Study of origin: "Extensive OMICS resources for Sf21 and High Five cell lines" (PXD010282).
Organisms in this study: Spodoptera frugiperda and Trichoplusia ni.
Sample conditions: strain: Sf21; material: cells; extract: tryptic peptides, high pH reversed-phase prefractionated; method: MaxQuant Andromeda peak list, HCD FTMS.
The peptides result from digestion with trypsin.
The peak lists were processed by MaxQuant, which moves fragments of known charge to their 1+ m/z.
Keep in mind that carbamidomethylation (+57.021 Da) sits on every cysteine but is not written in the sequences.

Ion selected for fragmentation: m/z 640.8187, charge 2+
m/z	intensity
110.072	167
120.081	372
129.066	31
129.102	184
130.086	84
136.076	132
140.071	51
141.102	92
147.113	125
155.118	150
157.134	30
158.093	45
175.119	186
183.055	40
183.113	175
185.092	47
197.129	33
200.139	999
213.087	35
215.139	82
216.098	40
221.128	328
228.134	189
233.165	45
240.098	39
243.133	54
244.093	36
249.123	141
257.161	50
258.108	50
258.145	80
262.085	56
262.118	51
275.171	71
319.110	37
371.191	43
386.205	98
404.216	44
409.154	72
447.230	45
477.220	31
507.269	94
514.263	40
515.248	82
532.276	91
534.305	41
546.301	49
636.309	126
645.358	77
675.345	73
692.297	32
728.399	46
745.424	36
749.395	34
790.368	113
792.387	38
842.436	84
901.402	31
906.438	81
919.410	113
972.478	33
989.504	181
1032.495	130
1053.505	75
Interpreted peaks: {"y1 +K": 147.113, "y2 +Q": 275.171, "y3 +E": 404.216, "y4 +Q": 532.276, "y5 +I": 645.358, "y6 +M[+15.9949]": 792.387, "y7 +N": 906.438, "y8 +F": 1053.505, "b2 +NI": 228.134, "y1-H2O": 129.102, "y1-NH3": 130.086, "y2-H2O": 257.161, "y2-NH3": 258.145, "y3-H2O": 386.205, "y4-H2O": 514.263, "y4-NH3": 515.248, "y6-CH4SO": 728.399, "y7-CH4SO": 842.436, "y8-CH4SO": 989.504, "a2": 200.139, "internal QE-H2O": 240.098, "internal QE": 258.108, "internal NM[+15.9949]": 262.085, "internal FN": 262.118, "internal IQE": 371.191, "internal FNM[+15.9949]": 409.154, "imm(F)": 120.081}
Likeliest peptide: NIFNM[+15.9949]IQEQK
ID confidence: 99%
Theoretical neutral mass: 1279.6231 Da | Precursor mass error: -0.2 ppm | Intensity explained: 54% | Cleavages seen: 8 of 9 | From protein: Protein Red (LOC118274850, A0A9R0EXP3) | Protein positions: 211-220 | Organism: Spodoptera frugiperda | Neutral mass: 1279.623 Da